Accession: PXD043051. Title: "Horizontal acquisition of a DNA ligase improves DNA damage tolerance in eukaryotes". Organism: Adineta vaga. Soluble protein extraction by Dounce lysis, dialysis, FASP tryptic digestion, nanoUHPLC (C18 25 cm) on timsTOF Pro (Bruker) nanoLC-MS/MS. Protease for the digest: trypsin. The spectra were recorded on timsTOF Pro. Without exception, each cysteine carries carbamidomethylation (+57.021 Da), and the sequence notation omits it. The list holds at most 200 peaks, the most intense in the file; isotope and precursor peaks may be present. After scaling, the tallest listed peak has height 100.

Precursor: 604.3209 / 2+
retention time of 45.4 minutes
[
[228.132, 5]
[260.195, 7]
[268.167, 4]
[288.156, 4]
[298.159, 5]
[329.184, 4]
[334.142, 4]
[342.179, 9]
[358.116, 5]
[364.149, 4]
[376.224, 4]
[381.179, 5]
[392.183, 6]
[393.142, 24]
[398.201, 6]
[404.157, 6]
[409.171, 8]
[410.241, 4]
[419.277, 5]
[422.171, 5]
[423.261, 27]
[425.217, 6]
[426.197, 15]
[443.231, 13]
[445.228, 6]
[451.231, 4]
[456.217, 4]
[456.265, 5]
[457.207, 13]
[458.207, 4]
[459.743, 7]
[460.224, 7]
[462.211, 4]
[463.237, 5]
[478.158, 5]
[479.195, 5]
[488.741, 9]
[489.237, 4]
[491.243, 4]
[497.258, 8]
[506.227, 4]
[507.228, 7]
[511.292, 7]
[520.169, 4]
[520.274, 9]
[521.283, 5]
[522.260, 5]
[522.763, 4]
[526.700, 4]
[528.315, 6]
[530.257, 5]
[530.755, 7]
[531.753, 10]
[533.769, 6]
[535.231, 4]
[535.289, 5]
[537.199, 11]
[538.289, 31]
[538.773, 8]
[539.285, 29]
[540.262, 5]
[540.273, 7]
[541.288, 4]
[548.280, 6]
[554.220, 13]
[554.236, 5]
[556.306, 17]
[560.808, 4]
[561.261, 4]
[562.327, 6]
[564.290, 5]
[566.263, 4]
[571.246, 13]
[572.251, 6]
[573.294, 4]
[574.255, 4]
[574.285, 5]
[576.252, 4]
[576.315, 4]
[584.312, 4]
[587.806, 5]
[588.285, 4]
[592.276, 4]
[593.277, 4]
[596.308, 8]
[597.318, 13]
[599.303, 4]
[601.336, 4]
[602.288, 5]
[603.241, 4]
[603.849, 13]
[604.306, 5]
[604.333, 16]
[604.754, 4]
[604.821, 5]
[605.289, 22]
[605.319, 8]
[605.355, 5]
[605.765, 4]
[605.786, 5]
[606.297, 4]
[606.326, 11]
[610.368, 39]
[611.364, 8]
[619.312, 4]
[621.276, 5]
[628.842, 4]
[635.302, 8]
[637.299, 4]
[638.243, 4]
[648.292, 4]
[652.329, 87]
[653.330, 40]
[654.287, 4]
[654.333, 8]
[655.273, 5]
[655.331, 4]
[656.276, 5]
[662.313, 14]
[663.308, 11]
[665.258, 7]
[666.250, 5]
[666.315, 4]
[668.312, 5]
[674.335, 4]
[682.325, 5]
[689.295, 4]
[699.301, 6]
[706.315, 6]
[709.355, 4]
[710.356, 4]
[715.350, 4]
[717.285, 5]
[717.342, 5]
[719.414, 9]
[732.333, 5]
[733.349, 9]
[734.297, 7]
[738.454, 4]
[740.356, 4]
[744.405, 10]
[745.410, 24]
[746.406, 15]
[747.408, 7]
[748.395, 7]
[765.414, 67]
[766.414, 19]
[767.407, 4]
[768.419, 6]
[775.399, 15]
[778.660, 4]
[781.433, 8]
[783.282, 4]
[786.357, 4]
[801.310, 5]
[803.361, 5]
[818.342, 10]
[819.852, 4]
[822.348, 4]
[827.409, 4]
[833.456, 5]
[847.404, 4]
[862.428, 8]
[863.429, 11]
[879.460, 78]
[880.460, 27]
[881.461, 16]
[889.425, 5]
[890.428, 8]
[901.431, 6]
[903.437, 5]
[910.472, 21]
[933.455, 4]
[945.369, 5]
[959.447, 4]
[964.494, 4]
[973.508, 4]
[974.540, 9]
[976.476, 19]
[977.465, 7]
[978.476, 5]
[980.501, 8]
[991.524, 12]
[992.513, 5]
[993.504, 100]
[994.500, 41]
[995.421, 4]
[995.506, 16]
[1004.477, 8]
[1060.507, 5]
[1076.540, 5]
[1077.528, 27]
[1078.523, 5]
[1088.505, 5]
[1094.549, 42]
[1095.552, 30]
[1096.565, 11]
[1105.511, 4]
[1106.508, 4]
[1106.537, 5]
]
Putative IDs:
#1 LTNNLNDYLK (prob. 99%)
PTMs: none
Calculated monoisotopic mass: 1206.6245 Da
Precursor error: +2.3 ppm
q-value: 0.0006
Order not shown by the fragments: L9-K10
Peak assignments:
  260.195 y2
  423.261 y3
  538.289 y4
  652.329 y5
  765.414 y6
  879.460 y7
  993.504 y8
  497.258 y8++
  1094.549 y9
  329.184 b3
  443.231 b4
  556.306 b5
  520.274 y4-H2O
  635.302 y5-NH3
  748.395 y6-NH3
  862.428 y7-NH3
  976.476 y8-NH3
  488.741 y8-NH3++
  1076.540 y9-H2O
  1077.528 y9-NH3
  538.773 y9-H2O++
  425.217 b4-H2O
  426.197 b4-NH3
  539.285 b5-NH3
  528.315 a5
  228.132 internal NL
  342.179 internal NNL
  392.183 internal DYL
  393.142 internal NDY
  457.207 internal NLND
  506.227 internal LNDY
  458.207 internal NLND M+1
  653.330 y5 M+1
  654.333 y5 M+2
  655.331 y5 M+3
  766.414 y6 M+1
  880.460 y7 M+1
  881.461 y7 M+2
  994.500 y8 M+1
  995.506 y8 M+2
  1078.523 y9-NH3 M+1
  1095.552 y9 M+1
  1096.565 y9 M+2
Probable second peptide in the scan: FAGTNIAGSPFK, 2+, precursor 605.32. Ions: y5 535.289, b6 604.306, y6 606.326, y7 719.414, y8 833.456, y10 991.524